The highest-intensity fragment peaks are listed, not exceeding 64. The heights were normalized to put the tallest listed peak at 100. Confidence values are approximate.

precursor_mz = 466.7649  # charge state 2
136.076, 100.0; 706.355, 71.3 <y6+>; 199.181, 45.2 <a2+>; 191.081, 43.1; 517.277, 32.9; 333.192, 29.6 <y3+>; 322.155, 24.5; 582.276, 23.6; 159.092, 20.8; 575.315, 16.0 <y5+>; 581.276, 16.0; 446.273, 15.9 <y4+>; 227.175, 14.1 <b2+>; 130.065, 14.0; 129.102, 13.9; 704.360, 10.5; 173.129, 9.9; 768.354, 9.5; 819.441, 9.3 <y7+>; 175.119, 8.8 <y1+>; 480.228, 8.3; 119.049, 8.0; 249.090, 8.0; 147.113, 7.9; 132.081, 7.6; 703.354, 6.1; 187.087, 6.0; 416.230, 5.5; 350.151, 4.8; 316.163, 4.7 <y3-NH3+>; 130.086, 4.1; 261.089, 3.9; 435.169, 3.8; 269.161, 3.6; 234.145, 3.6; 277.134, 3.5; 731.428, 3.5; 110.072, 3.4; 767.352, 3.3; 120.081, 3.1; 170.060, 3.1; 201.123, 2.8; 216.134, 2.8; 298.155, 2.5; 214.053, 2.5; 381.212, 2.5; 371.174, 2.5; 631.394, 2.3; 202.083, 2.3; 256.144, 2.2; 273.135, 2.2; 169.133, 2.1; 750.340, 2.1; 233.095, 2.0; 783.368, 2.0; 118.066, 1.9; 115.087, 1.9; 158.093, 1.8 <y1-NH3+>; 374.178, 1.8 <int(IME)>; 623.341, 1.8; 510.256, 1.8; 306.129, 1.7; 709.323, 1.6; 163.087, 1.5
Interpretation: IIMELSAR
Conf.: high, 99%
Lower-ranked matches: none
Chemical formula: C40H73N11O12S | Theoretical neutral mass: 931.5161 Da | Mass error: -0.9 ppm | Cleavages seen: 6 of 7 | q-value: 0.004 | Protein: Aldehyde dehydrogenase domain-containing protein (LOC100833155, I1GZ41) | Protein positions: 299-306 | Measured neutral mass: 931.515 Da | Order taken from the database: S6-A7

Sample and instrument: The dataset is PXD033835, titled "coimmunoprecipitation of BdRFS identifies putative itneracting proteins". Derived from Brachypodium distachyon. The sample: material: leaf; health: healthy; extract: co-immunoprecipitation eluate, in-gel trypsin digest. The peptides result from digestion with trypsin. Analysis was carried out on Q Exactive HF. Note that fragments of known charge are reported as if singly charged.